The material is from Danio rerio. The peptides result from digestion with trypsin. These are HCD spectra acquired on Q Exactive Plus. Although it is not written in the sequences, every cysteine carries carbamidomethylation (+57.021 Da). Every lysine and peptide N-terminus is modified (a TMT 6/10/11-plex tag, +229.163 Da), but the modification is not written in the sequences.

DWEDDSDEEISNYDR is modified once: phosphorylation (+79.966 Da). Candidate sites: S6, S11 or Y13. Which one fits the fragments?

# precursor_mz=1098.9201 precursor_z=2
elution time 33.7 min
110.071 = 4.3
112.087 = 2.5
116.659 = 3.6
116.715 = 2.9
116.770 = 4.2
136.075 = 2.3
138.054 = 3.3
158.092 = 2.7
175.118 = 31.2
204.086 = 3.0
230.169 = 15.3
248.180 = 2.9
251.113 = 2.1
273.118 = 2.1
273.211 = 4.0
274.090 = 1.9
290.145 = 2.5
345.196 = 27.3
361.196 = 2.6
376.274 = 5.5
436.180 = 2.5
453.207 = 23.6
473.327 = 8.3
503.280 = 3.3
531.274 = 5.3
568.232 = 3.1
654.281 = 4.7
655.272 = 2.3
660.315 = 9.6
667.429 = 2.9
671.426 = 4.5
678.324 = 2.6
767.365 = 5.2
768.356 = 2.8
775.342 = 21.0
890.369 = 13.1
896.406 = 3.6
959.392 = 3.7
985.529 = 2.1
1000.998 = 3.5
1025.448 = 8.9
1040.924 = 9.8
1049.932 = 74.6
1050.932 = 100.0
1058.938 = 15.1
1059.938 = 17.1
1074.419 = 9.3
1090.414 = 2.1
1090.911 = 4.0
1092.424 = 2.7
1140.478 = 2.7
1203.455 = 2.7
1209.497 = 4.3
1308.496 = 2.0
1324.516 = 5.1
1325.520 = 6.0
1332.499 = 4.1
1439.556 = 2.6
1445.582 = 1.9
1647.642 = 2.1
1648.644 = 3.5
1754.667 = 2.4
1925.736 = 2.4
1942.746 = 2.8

Putting the modification on S6 matches y(5) at 654.281, y(6) at 767.365 and y(8) at 1025.448; putting it on S11 does not. A fit to y(3) at 453.207, y(6) at 767.365 and y(8) at 1025.448 is obtained with S6 and not with Y13. The modified site is S6, giving DWEDDS(ph)DEEISNYDR.

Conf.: probable, 90%
Fragment matches: 112.087 is Imm-R-NH3, 136.075 is Imm-Y, 158.092 is y(1)-NH3, 175.118 is y(1), 230.169 is cleaved tag, 273.118 is y(2)-NH3, 290.145 is y(2), 345.196 is b(1), 436.180 is y(3)-NH3, 453.207 is y(3), 503.280 is a(2), 531.274 is b(2), 654.281 is y(5), 660.315 is b(3), 767.365 is y(6), 775.342 is b(4), 890.369 is b(5), 896.406 is y(7), 959.392 is b(6)-H3PO4, 1025.448 is y(8), 1049.932 is p-H3PO4++, 1074.419 is b(7)-H3PO4, 1090.414 is p-NH3++, 1090.911 is p-NH3++ 13C, 1140.478 is y(9), 1203.455 is b(8)-H3PO4, 1209.497 is y(10)-H3PO4, 1324.516 is y(11)-H3PO4, 1325.520 is y(11)-H3PO4 13C, 1332.499 is b(9)-H3PO4, 1439.556 is y(12)-H3PO4, 1445.582 is b(10)-H3PO4, 1754.667 is y(14)-H3PO4